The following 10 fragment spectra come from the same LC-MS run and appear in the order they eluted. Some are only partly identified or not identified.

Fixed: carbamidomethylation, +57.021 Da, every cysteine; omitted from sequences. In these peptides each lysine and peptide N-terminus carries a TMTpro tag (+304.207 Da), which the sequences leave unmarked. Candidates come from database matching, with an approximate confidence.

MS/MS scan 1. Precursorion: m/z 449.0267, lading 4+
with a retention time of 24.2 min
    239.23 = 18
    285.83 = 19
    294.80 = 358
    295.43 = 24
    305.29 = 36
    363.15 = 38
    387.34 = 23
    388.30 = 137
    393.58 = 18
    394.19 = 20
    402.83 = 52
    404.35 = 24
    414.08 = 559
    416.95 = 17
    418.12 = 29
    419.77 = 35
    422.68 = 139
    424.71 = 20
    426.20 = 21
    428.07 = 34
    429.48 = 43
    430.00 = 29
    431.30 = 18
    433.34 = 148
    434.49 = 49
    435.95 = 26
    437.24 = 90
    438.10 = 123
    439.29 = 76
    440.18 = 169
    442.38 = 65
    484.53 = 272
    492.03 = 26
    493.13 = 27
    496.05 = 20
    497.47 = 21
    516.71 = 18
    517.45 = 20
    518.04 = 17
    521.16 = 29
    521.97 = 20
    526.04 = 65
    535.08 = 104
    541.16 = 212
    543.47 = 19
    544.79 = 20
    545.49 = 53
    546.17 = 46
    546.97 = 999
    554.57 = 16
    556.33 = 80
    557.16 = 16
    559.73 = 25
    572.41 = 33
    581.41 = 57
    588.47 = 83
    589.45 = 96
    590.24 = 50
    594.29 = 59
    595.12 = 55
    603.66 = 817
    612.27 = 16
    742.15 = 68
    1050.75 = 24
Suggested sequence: KTETHHK
Assignment confidence: good
Alternatives: n/a
Modified residues: only the fixed ones; Formula: C61[13C]21H136N16[15N]6O21; Theoretical neutral mass: 1792.0777 Da
Fragment matches:
588.47,y2
294.80,y2^2
414.08,y4^2
484.53,b3^2
535.08,b4^2
603.66,b5^2
433.34,y1-H2O
434.49,y1-H2O M+1

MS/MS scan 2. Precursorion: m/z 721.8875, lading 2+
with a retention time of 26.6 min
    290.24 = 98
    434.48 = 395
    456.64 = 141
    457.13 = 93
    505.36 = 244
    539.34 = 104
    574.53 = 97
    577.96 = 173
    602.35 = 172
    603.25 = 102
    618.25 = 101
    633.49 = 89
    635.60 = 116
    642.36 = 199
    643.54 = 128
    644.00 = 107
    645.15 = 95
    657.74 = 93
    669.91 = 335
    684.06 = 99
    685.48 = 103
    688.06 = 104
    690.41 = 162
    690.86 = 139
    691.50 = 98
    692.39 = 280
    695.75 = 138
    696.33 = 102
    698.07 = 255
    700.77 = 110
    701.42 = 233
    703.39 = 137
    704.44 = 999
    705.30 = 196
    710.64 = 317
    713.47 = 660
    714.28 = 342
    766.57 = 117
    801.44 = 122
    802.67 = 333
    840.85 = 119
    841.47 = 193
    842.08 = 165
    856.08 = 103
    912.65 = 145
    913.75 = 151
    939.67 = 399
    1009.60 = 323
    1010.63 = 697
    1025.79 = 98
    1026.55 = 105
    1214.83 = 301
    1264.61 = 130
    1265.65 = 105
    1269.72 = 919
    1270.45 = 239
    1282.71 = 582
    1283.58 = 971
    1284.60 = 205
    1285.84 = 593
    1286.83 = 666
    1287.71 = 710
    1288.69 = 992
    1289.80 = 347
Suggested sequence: EAHAQALQDR
Assignment confidence: good
Alternatives: n/a
Modified residues: only the fixed ones; Formula: C54[13C]7H100N18[15N]2O20; Theoretical neutral mass: 1441.7598 Da
Fragment matches:
290.24,y2
602.35,y5
801.44,y7
1009.60,y9
434.48,b1
505.36,b2
642.36,b3
841.47,b5
912.65,b6
1025.79,b7
685.48,a4

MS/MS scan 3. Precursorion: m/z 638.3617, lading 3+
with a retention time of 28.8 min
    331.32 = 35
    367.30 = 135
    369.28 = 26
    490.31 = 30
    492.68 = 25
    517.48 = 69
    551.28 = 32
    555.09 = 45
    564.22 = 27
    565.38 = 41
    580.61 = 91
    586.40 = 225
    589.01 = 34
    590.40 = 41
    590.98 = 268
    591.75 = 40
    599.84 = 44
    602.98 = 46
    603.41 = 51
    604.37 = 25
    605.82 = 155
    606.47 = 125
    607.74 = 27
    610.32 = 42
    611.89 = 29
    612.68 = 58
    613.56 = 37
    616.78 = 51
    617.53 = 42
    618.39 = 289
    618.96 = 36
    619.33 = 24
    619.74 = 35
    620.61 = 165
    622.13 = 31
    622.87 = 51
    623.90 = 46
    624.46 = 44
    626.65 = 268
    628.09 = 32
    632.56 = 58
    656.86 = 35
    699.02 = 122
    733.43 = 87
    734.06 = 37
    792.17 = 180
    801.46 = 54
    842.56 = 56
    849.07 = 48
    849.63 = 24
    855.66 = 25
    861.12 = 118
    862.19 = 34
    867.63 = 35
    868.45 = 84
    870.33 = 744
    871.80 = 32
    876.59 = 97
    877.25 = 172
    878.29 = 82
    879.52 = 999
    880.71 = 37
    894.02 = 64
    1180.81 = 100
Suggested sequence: KQLSDSEGERR
Assignment confidence: good
Alternatives: n/a
Modified residues: only the fixed ones; Formula: C67[13C]14H139N21[15N]4O27; Theoretical neutral mass: 1912.0623 Da
Fragment matches:
331.32,y2
517.48,y4
733.43,y6
367.30,y6^2
589.01,y10^2
1180.81,b5
590.98,b5^2
699.02,b7^2
792.17,b9^2
870.33,b10^2
861.12,b10-H2O^2
580.61,b10^3 or y10-NH3^2

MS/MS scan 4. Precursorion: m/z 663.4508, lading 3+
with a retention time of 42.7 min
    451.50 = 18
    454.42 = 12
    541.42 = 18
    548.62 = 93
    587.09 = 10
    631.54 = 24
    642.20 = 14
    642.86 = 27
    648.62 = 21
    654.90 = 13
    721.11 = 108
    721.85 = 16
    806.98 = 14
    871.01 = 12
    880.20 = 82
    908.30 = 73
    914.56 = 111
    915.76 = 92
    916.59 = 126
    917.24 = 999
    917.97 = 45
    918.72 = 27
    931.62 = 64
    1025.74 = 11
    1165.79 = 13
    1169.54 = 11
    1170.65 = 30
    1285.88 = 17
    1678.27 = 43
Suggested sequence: AKVTKPK
Assignment confidence: good
Alternatives: n/a
Modified residues: only the fixed ones; Formula: C67[13C]28H166N14[15N]8O21; Theoretical neutral mass: 1987.3300 Da
Fragment matches:
548.62,y2
721.11,b5^2

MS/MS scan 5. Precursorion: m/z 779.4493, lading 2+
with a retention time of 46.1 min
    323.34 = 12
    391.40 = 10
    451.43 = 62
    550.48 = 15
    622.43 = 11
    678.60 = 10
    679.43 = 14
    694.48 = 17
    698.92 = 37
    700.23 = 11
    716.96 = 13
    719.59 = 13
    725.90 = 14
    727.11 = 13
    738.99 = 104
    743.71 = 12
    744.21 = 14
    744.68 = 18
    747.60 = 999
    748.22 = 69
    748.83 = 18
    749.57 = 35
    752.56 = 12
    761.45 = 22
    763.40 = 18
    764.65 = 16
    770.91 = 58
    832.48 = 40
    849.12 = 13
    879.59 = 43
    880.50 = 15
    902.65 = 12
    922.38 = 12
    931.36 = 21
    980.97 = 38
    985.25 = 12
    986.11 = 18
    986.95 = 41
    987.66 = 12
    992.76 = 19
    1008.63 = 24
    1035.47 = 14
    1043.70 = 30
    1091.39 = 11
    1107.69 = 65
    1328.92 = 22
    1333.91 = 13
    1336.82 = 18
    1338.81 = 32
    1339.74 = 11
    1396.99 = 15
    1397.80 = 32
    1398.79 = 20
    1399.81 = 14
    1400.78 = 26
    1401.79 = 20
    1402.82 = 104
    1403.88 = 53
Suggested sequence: NM(+15.99)ISNQVK
Assignment confidence: good
Alternatives: n/a
Modified residues: oxidation on M2; Formula: C54[13C]14H118N14[15N]4O20S; Theoretical neutral mass: 1556.8842 Da
Fragment matches:
451.43,y1
879.59,y5
1008.63,b6
1107.69,b7
749.57,b4-NH3

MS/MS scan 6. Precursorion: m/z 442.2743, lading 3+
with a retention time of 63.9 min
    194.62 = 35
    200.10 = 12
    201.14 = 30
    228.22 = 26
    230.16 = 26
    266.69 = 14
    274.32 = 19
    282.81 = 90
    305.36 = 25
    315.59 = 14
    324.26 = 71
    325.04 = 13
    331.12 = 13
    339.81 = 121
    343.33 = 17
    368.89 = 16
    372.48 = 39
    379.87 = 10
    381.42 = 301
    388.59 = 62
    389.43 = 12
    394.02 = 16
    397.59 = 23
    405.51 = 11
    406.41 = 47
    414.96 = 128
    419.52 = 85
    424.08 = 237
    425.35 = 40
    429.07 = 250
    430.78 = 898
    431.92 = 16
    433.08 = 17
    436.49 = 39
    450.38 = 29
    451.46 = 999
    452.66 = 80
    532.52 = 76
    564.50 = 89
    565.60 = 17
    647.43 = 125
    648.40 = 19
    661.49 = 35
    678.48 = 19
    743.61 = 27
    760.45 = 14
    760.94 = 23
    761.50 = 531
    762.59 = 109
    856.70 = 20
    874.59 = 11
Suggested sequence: NLGDGLK
Assignment confidence: tentative
Alternatives: NLDGGLK (speculative)
The order of two neighbouring residues is in doubt.
Fragment matches, assuming the first:
451.46,y1
564.50,y2
282.81,y2^2
397.59,y5^2
419.52,b1
532.52,b2
761.50,b5
381.42,b5^2
874.59,b6
743.61,b5-H2O
372.48,b5-H2O^2
429.07,b6-H2O^2
436.49,precursor-H2O^3
452.66,y1 M+1
565.60,y2 M+1
762.59,b5 M+1

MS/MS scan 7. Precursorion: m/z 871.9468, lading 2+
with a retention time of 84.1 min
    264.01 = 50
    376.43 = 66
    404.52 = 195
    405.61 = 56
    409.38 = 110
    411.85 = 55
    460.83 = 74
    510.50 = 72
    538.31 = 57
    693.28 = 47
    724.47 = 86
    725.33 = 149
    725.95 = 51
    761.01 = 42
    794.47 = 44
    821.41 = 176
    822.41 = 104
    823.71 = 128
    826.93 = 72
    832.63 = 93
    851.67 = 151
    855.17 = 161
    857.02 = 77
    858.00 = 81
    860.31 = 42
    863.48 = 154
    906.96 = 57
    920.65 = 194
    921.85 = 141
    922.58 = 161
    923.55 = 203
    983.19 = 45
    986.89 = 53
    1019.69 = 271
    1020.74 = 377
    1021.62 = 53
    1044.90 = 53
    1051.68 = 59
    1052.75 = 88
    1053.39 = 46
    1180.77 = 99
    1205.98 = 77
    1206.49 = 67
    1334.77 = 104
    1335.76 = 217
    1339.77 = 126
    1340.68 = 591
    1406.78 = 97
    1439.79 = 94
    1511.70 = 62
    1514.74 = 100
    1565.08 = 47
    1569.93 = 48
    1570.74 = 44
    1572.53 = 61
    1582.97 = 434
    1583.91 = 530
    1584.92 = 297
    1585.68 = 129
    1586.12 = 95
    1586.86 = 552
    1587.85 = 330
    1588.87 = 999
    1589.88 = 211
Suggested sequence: VCQEVVWEAYR
Assignment confidence: firm
Alternatives: n/a
Modified residues: only the fixed ones; Formula: C72[13C]7H120N18[15N]2O22S; Theoretical neutral mass: 1741.8782 Da
Fragment matches:
409.38,y3
538.31,y4
724.47,y5
823.71,y6
922.58,y7
1051.68,y8
1339.77,y10
404.52,b1
821.41,b4
920.65,b5
1019.69,b6
1334.77,b8
376.43,a1
405.61,b1 M+1
822.41,b4 M+1
921.85,b5 M+1

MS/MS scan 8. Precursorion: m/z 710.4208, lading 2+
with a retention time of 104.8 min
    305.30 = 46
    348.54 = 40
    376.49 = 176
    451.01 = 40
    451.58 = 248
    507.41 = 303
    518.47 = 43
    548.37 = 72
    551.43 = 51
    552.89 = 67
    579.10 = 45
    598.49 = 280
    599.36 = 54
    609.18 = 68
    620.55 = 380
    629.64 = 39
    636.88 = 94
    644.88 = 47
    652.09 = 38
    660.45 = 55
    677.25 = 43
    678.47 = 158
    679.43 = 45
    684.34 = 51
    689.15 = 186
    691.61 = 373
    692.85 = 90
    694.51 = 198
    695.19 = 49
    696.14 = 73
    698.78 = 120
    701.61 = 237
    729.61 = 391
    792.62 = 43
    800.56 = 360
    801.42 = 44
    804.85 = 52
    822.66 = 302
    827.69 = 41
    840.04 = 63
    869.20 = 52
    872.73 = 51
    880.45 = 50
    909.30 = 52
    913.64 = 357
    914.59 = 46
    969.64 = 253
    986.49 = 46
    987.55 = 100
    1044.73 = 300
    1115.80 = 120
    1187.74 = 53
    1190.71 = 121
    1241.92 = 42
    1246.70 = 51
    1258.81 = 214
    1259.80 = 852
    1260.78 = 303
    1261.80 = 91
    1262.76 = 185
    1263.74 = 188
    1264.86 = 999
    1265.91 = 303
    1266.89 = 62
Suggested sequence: AMLAMFK
Assignment confidence: firm
Alternatives: n/a
Modified residues: only the fixed ones; Formula: C53[13C]14H112N10[15N]4O14S2; Theoretical neutral mass: 1418.8275 Da
Fragment matches:
451.58,y1
598.49,y2
729.61,y3
800.56,y4
913.64,y5
1044.73,y6
376.49,b1
507.41,b2
620.55,b3
691.61,b4
822.66,b5
969.64,b6
348.54,a1
701.61,precursor-H2O^2
599.36,y2 M+1
801.42,y4 M+1
914.59,y5 M+1

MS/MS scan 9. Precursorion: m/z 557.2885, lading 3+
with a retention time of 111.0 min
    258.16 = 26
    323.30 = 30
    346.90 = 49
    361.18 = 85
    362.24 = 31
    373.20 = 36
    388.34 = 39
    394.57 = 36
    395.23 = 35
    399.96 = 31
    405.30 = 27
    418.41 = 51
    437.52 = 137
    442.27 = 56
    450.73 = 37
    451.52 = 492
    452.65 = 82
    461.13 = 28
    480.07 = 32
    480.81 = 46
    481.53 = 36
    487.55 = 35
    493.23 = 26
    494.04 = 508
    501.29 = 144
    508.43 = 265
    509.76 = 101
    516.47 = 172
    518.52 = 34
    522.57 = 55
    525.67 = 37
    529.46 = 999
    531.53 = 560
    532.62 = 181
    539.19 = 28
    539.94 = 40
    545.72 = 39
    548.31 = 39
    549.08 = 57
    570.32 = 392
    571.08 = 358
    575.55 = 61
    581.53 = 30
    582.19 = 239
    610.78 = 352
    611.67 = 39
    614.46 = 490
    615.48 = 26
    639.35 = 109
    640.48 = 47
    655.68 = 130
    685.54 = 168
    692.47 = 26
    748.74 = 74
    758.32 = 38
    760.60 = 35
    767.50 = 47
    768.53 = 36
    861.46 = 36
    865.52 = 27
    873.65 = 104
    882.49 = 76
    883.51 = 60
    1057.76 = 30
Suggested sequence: LLPCDQMFWR
Assignment confidence: firm
Alternatives: n/a
Modified residues: only the fixed ones; Formula: C70[13C]7H117N17[15N]2O18S2; Theoretical neutral mass: 1668.8441 Da
Fragment matches:
361.18,y2
508.43,y3
639.35,y4
767.50,y5
882.49,y6
570.32,y8^2
418.41,b1
531.53,b2
516.47,b6^2
582.19,b7^2
655.68,b8^2
532.62,b2 M+1
640.48,y4 M+1

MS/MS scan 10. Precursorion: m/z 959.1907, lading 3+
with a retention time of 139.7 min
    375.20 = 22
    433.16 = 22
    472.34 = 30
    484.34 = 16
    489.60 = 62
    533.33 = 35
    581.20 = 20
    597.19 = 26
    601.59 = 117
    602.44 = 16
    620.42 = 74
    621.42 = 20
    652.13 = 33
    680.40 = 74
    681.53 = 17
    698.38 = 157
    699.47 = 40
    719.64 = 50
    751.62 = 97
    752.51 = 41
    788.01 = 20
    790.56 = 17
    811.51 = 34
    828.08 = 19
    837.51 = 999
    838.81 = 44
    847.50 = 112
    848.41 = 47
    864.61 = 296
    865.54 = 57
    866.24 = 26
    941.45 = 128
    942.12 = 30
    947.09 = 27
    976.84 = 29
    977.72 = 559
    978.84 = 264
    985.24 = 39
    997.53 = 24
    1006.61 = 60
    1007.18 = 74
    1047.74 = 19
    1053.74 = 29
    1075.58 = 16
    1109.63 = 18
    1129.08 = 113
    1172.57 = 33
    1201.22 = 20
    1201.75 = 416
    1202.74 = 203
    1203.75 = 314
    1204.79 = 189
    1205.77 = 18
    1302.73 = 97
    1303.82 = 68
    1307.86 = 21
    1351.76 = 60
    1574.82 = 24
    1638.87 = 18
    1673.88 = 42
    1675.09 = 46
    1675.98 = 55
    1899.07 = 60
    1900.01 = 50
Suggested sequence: FEVALLPEPCLTPGSLGAVSSALSR
Assignment confidence: firm
Alternatives: n/a
Modified residues: only the fixed ones; Formula: C122[13C]7H212N30[15N]2O39S; Theoretical neutral mass: 2874.5486 Da
Fragment matches:
375.20,y3
533.33,y5
620.42,y6
790.56,y8
847.50,y9
1047.74,y11
1201.75,y13
601.59,y13^2
1302.73,y14
652.13,y14^2
1899.07,y19
680.40,b3
751.62,b4
864.61,b5
977.72,b6
1203.75,b8
1129.08,b19^2
1307.86,b23^2
941.45,y19-H2O^2 or y19-NH3^2
621.42,y6 M+1
681.53,b3 M+1
752.51,b4 M+1
848.41,y9 M+1
865.54,b5 M+1
978.84,b6 M+1
1202.74,y13 M+1
1204.79,b8 M+1
1303.82,y14 M+1
1900.01,y19 M+1

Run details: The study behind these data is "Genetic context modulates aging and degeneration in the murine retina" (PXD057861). Material from Mus musculus was analysed. Proteomics part of a multi-omics study of retinal aging across nine genetically diverse mouse strains (C57BL/6J, 129S1/SvImJ, NZO/HlLtJ, WSB/EiJ, CAST/EiJ, PWK/PhJ, NOD/ShiLtJ, A/J, BALB/cJ) at 4, 12 and 18+ months in both sexes. Retinal samples were randomized into TMTpro 16-plex multiplexes with a pooled carrier channel, so each run mixes strains and ages. Conditions of this sample: material: retina; mixed conditions: nine mouse strains at 4, 12 and 18 months, both sexes, plus pooled carrier channel. The enzyme used for digestion was trypsin. Fragment spectra were generated by CID and measured on Orbitrap Eclipse. MS2 resolution: low (0.5 m/z tolerance).